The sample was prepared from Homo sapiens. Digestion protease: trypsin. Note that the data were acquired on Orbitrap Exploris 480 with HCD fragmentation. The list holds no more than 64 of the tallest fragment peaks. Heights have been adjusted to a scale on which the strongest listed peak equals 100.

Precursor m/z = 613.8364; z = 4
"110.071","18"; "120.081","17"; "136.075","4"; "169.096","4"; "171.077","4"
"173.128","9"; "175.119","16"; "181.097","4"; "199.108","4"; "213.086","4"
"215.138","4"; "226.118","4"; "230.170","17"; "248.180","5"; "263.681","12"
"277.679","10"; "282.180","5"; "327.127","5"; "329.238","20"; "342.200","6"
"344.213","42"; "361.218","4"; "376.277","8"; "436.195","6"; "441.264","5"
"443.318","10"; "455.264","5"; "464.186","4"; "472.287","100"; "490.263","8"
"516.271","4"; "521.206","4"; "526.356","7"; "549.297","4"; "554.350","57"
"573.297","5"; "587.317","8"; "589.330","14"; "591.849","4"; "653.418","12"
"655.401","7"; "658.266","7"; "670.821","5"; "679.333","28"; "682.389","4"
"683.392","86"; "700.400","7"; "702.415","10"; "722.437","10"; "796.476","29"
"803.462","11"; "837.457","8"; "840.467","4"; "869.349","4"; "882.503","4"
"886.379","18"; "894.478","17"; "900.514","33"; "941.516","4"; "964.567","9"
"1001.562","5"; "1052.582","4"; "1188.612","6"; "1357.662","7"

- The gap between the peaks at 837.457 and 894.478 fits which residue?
  The distance between the peaks is 57.021, which fits the residue mass of glycine (G), 57.021.

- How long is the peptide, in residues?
  It has 20 residues.

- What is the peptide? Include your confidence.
  [+229.1629]-NPLEIVSIPDNHGHIDPSLR [confident]

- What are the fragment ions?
  H immonium	110.071
y1	175.119
PD internal	213.086
tag ion	230.170
PDN internal	327.127
EIV internal	342.200
b1	344.213
b2	441.264
y4-17	455.264
PDNH internal	464.186
y4	472.287
y9^2	516.271
PDNHG internal	521.206
a3	526.356
b3	554.350
y10^2	573.297
y5	587.317
a4	655.401
PDNHGH internal	658.266
y12-17^2	670.821
y12^2	679.333
y6-18	682.389
b4	683.392
y6	700.400
b5	796.476
y7	837.457
y8	894.478
b7-18	964.567
y12	1357.662